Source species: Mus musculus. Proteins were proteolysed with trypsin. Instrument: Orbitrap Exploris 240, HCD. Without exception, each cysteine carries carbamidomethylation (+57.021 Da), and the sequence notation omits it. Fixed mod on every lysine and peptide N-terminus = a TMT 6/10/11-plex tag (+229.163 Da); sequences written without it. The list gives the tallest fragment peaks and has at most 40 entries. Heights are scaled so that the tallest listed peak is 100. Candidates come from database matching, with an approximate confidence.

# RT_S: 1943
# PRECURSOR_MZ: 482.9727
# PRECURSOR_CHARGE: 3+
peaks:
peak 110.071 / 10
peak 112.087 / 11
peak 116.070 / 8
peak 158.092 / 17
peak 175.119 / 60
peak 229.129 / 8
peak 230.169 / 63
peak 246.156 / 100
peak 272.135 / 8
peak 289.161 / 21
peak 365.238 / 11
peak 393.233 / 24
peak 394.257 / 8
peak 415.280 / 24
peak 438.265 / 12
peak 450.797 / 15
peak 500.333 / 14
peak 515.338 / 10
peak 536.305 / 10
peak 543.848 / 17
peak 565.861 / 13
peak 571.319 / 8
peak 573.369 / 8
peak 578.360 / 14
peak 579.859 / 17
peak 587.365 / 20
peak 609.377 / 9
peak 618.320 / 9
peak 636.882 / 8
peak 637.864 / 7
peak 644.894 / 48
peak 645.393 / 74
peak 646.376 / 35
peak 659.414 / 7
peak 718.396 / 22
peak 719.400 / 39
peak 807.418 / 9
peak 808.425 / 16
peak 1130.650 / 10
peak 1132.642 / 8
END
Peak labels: 175.119 (y1+), 394.257 (b3++), 450.797 (b4++), 500.333 (b5++), 543.848 (b6++), 587.365 (b7++), 158.092 (y1-NH3+), 578.360 (b7-H2O++), 112.087 (imm R-NH3), 230.169 (cleaved tag)
Hits:
* EKALVSSVR 0.99
PTMs: only the fixed ones; Monoisotopic mass: 1445.8972 Da; Matched intensity: 29%; Protein match: Albumin (Alb, P07724); Protein's organism: Mus musculus; Neutral mass: 1445.896 Da